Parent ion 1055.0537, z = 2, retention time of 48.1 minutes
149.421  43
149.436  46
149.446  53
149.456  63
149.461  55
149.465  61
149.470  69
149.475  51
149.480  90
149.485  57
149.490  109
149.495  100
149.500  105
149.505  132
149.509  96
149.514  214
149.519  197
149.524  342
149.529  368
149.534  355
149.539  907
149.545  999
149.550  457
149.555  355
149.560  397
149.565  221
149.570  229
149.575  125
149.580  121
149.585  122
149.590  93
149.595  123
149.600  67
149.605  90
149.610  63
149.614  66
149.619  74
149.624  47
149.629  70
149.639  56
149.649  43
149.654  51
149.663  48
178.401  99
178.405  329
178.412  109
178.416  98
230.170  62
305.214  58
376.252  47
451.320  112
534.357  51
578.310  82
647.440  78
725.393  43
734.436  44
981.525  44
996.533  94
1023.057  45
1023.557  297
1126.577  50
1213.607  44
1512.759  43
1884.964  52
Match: (tmtpro)-ASDFSLEASVAEM(ox)K(tmtpro)
Confidence: 0.90
Other contenders: none
Modifications: a TMTpro tag on the N-terminus, oxidation on M13 and a TMTpro tag on K14
Chemical formula: C79[13C]14H151N17[15N]4O31S
Bond coverage: 4 of 13
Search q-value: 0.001
Protein match: Kinetochore-associated protein DSN1 homolog (DSN1, Q9H410)
Neutral mass: 2108.093 Da
What each peak is: {"305.214": "tag ion", "376.252": "b_1", "451.320": "y_1", "534.357": "y_2-CH4SO", "578.310": "b_3", "725.393": "b_4", "734.436": "y_4-CH4SO", "1023.057": "prec-CH4SO 2+"}

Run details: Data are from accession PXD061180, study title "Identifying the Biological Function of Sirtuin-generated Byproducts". Origin (species): Homo sapiens. Recorded for this sample: strain: HCT116; material: cell lysate; extract: soluble fraction after 48-58 °C heat gradient; multiplexed treatments: water control, O-acetyl-ADP-ribose, ADP-ribose, nicotinamide, NAD, AMP (1 mM each). Cleavage enzyme: trypsin. Mass spectrometer Orbitrap Fusion Lumos, fragmentation HCD.